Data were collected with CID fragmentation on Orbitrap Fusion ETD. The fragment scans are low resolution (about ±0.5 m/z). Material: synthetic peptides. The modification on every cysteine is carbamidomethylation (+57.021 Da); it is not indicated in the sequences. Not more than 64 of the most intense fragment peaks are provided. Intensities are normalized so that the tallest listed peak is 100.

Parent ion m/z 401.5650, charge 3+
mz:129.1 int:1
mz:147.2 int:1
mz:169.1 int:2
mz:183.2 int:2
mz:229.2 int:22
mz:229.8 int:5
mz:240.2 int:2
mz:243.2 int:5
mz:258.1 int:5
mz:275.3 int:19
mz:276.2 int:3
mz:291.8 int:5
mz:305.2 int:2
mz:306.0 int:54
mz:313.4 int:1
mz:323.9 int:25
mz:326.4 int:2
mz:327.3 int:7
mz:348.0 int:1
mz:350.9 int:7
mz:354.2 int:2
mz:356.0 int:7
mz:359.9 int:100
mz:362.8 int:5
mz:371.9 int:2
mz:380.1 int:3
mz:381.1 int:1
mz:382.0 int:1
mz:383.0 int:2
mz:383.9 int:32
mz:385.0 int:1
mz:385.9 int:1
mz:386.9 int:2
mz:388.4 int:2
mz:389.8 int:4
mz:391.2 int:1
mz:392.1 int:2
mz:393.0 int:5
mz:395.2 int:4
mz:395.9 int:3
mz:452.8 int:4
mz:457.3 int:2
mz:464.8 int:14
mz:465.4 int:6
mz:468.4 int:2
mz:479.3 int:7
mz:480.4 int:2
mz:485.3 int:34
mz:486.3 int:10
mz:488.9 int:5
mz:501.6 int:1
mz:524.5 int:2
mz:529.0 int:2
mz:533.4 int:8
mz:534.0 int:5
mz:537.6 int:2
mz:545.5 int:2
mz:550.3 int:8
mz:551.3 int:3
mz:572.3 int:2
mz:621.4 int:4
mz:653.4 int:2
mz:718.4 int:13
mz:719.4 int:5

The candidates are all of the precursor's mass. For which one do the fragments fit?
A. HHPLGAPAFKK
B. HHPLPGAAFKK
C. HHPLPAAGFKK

Pick C, HHPLPAAGFKK.

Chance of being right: 99%
Peak annotations: 275.3: y2, 291.8: b5 2+, 327.3: b6 2+, 359.9: y7 2+, 362.8: b7 2+, 464.8: y9 2+ or b9 2+, 479.3: y4, 480.4: y4 isotope, 485.3: b4, 486.3: b4 isotope, 550.3: y5, 551.3: y5 isotope, 621.4: y6, 653.4: b6, 718.4: y7, 719.4: y7 isotope